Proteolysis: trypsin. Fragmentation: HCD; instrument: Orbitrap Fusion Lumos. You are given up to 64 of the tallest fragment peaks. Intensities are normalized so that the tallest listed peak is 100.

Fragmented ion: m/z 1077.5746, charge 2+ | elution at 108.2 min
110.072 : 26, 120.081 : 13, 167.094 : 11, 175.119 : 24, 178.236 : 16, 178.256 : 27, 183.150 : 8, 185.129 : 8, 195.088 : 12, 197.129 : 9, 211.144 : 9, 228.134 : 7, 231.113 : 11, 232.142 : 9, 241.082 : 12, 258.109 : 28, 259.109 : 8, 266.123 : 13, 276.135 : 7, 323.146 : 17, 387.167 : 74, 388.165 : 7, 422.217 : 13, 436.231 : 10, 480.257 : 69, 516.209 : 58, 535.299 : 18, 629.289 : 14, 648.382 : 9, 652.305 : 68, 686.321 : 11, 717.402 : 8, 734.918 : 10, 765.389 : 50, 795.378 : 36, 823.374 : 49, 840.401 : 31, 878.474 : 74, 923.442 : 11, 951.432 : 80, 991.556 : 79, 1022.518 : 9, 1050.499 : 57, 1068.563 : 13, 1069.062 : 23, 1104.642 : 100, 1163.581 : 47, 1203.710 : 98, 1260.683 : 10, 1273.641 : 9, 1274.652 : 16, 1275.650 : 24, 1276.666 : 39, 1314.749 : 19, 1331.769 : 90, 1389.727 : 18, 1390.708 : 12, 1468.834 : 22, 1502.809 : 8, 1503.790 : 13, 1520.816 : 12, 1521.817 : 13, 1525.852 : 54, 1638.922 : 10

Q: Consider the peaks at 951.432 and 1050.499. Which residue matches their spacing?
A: They sit 99.067 apart, and that matches valine (V) (residue mass 99.068).

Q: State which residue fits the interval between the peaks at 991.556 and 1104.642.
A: The spacing of 113.086 matches leucine or isoleucine (L/I), whose residue mass is 113.084.

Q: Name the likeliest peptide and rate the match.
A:
- [Gln->pyro-Glu]-QFQELGHQVIIIIGDFTGR [very high]

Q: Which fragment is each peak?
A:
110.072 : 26 H immonium, 120.081 : 13 F immonium, 167.094 : 11 int GH-CO, 175.119 : 24 y1, 178.236 : 16 n/a, 178.256 : 27 n/a, 183.150 : 8 n/a, 185.129 : 8 n/a, 195.088 : 12 int GH, 197.129 : 9 n/a, 211.144 : 9 n/a, 228.134 : 7 int QV, 231.113 : 11 a2, 232.142 : 9 y2, 241.082 : 12 n/a, 258.109 : 28 int QE, 259.109 : 8 b2, 266.123 : 13 int HQ, 276.135 : 7 int FQ, 323.146 : 17 int GHQ, 387.167 : 74 b3, 388.165 : 7 n/a, 422.217 : 13 int GHQV, 436.231 : 10 int LGHQ, 480.257 : 69 y4, 516.209 : 58 b4, 535.299 : 18 n/a, 629.289 : 14 b5, 648.382 : 9 n/a, 652.305 : 68 y6, 686.321 : 11 b6, 717.402 : 8 n/a, 734.918 : 10 y13++, 765.389 : 50 y7, 795.378 : 36 a7, 823.374 : 49 b7, 840.401 : 31 n/a, 878.474 : 74 y8, 923.442 : 11 a8, 951.432 : 80 b8, 991.556 : 79 y9, 1022.518 : 9 n/a, 1050.499 : 57 b9, 1068.563 : 13 prec-H2O++, 1069.062 : 23 prec-NH3++, 1104.642 : 100 y10, 1163.581 : 47 b10, 1203.710 : 98 y11, 1260.683 : 10 n/a, 1273.641 : 9 n/a, 1274.652 : 16 n/a, 1275.650 : 24 n/a, 1276.666 : 39 b11, 1314.749 : 19 y12-NH3, 1331.769 : 90 y12, 1389.727 : 18 n/a, 1390.708 : 12 n/a, 1468.834 : 22 y13, 1502.809 : 8 n/a, 1503.790 : 13 n/a, 1520.816 : 12 n/a, 1521.817 : 13 n/a, 1525.852 : 54 y14, 1638.922 : 10 y15